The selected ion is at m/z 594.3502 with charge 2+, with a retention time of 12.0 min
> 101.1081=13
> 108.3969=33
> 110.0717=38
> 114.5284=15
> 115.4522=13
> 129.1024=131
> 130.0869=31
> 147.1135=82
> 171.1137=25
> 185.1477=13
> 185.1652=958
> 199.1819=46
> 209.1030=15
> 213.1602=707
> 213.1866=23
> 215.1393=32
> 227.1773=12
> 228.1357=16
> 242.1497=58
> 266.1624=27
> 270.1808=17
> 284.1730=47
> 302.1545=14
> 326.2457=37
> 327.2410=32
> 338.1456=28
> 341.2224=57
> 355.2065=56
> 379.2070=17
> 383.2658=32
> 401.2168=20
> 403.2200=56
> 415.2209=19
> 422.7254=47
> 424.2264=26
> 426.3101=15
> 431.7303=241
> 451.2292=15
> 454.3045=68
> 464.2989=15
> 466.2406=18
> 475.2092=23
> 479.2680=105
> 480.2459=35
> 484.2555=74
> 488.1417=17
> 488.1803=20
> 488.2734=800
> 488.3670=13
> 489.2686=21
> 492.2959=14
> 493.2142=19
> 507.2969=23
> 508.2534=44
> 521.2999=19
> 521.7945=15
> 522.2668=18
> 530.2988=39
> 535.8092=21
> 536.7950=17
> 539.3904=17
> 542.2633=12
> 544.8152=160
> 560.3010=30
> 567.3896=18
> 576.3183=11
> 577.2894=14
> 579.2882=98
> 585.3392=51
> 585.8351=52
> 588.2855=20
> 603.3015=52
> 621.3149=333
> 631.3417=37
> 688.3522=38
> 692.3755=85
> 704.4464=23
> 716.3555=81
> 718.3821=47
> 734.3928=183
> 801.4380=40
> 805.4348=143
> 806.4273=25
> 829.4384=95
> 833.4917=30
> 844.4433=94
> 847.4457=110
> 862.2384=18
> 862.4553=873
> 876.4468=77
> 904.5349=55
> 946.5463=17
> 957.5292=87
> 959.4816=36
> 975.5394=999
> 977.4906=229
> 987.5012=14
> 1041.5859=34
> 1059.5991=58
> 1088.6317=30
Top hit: VIIGAIHEAHK
P(correct): 0.50
Alternatives: VILGAIHEAHK - 0.50
Leucine and isoleucine cannot be told apart here.
Labelled peaks for the leading candidate: K immonium at 101.1081; H immonium at 110.0717; y1-18 at 129.1024; y1-17 at 130.0869; y1 at 147.1135; int(IG) at 171.1137; a2 at 185.1652; int(II-28) at 199.1819; int(AH) at 209.1030; b2 at 213.1602; int(II) at 227.1773; int(IGA) at 242.1497; y2-18 at 266.1624; y2 at 284.1730; y5-18^2+ at 302.1545; b3 at 326.2457; int(HEA) at 338.1456; y3 at 355.2065; int(GAIH) at 379.2070; b4 at 383.2658; y7^2+ at 403.2200; y8-18^2+ at 422.7254; a5 at 426.3101; y8^2+ at 431.7303; int(AIHE) at 451.2292; b5 at 454.3045; y4-18 at 466.2406; int(HEAH) at 475.2092; y9-18^2+ at 479.2680; y4 at 484.2555; y9^2+ at 488.2734; b10^2+ at 521.2999; y10-18^2+ at 535.8092; a6 at 539.3904; y10^2+ at 544.8152; b6 at 567.3896; p-18^2+ at 585.3392; p-17^2+ at 585.8351; y5-18 at 603.3015; y5 at 621.3149; b7 at 704.4464; y6 at 734.3928; y7 at 805.4348; b8 at 833.4917; y8-18 at 844.4433; y8 at 862.4553; b9 at 904.5349; y9-18 at 957.5292; y9 at 975.5394; b10 at 1041.5859; y10 at 1088.6317
Apparently also in the isolation window: VITGTSAAAEAAK/2 at m/z 595.33, with y5 at 489.2686; y7 at 631.3417; y10 at 876.4468; y11 at 977.4906

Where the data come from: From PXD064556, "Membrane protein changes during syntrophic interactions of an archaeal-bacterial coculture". Species in the dataset: Nitratidesulfovibrio vulgaris str. Hildenborough and Methanococcus maripaludis S2. Sample conditions: treatment: monoculture; material: whole cells; medium: CCMA medium, anaerobic, 37 °C; time: stationary phase. The proteins had been digested by trypsin. Mass spectrometer: Orbitrap Exploris 480. Fragmentation method: HCD.